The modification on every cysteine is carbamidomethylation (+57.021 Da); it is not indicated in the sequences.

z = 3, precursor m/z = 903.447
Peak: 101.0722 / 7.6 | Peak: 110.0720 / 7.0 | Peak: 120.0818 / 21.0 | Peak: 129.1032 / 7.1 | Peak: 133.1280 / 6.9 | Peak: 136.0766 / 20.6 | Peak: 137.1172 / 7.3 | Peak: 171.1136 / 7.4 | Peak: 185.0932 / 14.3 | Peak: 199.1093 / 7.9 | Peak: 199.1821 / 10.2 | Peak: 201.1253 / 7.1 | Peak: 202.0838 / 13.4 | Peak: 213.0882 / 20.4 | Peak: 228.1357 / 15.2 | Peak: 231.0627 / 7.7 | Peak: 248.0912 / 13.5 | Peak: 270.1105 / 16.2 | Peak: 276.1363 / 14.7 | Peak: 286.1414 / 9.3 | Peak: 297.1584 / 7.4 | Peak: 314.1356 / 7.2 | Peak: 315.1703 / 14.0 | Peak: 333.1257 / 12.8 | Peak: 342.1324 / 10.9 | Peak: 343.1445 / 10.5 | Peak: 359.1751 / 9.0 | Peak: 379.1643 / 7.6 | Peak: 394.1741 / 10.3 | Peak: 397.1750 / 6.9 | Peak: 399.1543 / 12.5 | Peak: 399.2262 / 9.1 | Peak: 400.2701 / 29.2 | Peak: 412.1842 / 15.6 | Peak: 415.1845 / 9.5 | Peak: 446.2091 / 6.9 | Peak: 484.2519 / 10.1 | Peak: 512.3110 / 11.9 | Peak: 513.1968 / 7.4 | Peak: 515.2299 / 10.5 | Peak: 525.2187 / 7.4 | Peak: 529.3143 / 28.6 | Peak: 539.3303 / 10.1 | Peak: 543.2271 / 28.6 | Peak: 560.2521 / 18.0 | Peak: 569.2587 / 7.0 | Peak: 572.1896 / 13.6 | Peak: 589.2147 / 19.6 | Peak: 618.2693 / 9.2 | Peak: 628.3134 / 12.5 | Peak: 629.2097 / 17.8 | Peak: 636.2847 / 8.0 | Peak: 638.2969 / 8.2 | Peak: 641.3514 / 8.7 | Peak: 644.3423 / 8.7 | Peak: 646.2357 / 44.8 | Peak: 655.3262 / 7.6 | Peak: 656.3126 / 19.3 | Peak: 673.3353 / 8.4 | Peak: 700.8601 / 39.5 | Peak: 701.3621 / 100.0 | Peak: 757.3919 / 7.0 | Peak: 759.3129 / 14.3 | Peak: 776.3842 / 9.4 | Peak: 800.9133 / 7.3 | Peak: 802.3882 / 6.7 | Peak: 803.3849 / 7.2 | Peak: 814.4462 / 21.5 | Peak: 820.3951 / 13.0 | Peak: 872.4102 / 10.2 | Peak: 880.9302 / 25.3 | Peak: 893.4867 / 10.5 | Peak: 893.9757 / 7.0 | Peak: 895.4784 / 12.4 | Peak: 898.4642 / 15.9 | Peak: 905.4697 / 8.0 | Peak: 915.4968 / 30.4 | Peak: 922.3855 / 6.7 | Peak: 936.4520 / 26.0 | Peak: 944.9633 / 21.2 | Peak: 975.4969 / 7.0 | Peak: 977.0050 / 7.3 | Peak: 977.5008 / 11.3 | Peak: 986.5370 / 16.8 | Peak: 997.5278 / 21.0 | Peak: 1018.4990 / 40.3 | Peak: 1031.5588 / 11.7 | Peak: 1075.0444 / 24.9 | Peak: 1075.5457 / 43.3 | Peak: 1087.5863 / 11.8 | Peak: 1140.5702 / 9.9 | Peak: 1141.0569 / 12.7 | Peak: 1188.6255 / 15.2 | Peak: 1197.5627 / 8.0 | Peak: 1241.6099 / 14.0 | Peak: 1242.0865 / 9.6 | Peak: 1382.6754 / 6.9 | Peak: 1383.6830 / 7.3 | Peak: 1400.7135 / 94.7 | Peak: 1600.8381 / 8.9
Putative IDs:
1. GGLSNMLFQCSLPDTTATLGDEPRK (prob. 99%)
PTMs: only the fixed ones
Backbone bonds with an ion: 19 of 24
Taxon: Homo sapiens
Residues the ladder does not order: G1-L3, P13-D14, P23-K25
Fragment annotation: 101.0722 = imm Q | 120.0818 = imm F | 129.1032 = y1-H2O | 171.1136 = GL internal | 185.0932 = PD-CO internal | 201.1253 = LS internal | 202.0838 = SN internal | 213.0882 = PD internal | 228.1357 = b3 | 276.1363 = FQ internal | 286.1414 = LGD internal | 297.1584 = b4-H2O | 314.1356 = PDT internal | 315.1703 = b4 | 333.1257 = SNM internal | 342.1324 = DEP internal | 359.1751 = NML internal | 399.1543 = GDEP internal | 400.2701 = y3 | 412.1842 = b5-NH3 | 415.1845 = PDTT internal | 446.2091 = LSNM internal | 529.3143 = y4 | 543.2271 = b6-NH3 | 560.2521 = b6 | 644.3423 = y5 | 655.3262 = b7-H2O | 656.3126 = b7-NH3 | 673.3353 = b7 | 700.8601 = y13²⁺ | 701.3621 = y6 | 757.3919 = y14²⁺ | 800.9133 = y15²⁺ | 802.3882 = b8-H2O | 803.3849 = b8-NH3 | 814.4462 = y7 | 820.3951 = b8 | 872.4102 = y16-NH3²⁺ | 880.9302 = y16²⁺ | 898.4642 = y8-NH3 | 915.4968 = y8 | 936.4520 = y17-NH3²⁺ | 944.9633 = y17²⁺ | 986.5370 = y9 | 1018.4990 = y18²⁺ | 1075.0444 = y19²⁺ | 1075.5457 = y19²⁺ iso1 | 1087.5863 = y10 | 1140.5702 = y20²⁺ | 1188.6255 = y11 | 1197.5627 = y21²⁺ | 1382.6754 = y13-H2O | 1383.6830 = y13-NH3 | 1400.7135 = y13 | 1600.8381 = y15

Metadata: Biological source: Homo sapiens. Experimental condition: extract: whole proteome; method: triplex SILAC (light/medium/heavy), basic reversed-phase fractionation, Q Exactive; silac mix: light DMSO, medium lenalidomide 1 uM, heavy lenalidomide 10 uM; fraction: 18. Protease: trypsin. Fragmentation technique: HCD.